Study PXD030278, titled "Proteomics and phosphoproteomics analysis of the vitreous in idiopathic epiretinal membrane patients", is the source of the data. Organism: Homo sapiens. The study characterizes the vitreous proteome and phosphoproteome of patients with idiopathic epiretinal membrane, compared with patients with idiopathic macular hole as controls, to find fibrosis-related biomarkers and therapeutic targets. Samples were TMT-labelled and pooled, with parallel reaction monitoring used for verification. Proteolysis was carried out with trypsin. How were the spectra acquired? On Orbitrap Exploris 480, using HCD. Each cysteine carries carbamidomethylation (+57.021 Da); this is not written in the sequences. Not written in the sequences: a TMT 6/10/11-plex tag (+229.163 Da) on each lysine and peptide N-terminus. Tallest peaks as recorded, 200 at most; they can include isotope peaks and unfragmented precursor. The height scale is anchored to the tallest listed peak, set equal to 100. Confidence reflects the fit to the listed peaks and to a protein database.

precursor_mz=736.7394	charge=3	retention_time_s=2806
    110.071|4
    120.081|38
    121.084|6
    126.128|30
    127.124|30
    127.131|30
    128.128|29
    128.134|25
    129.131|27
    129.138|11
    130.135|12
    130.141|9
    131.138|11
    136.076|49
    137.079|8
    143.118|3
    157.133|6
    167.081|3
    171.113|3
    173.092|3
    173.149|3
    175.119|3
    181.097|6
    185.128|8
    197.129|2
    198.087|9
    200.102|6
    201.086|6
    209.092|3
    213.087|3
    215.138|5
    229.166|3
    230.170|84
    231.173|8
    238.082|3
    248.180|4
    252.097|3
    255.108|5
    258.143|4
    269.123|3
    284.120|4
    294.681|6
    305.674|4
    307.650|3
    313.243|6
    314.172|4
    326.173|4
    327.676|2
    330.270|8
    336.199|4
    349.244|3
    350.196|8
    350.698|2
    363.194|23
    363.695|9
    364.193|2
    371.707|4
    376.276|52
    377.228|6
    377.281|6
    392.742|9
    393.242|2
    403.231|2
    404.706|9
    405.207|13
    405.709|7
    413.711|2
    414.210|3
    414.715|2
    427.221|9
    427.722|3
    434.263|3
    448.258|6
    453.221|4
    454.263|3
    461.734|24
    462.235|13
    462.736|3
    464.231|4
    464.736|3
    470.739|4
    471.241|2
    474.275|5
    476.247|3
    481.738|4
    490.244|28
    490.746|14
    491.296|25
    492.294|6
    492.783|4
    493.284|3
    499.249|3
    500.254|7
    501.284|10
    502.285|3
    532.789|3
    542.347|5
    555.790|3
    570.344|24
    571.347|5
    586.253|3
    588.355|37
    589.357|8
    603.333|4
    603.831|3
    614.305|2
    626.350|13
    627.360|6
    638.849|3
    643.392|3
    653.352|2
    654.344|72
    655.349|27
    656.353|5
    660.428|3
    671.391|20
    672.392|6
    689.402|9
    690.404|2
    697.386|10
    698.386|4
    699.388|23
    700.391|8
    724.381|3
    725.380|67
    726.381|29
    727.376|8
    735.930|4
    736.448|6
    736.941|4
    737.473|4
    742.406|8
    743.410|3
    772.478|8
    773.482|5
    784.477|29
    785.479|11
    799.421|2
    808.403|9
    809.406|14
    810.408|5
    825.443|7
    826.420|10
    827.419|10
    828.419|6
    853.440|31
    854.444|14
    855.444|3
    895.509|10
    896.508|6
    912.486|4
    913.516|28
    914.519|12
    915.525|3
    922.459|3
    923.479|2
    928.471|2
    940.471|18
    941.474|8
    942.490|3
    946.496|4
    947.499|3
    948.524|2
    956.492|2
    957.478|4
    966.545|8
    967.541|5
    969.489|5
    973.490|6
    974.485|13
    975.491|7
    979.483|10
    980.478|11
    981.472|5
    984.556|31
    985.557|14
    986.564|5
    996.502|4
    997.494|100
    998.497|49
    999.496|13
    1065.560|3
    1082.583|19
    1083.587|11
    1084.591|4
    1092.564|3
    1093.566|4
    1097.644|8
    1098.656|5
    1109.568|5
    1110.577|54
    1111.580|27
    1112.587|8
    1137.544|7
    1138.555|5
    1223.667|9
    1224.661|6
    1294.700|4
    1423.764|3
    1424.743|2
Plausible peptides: unassigned
Measured neutral mass: 2207.196 Da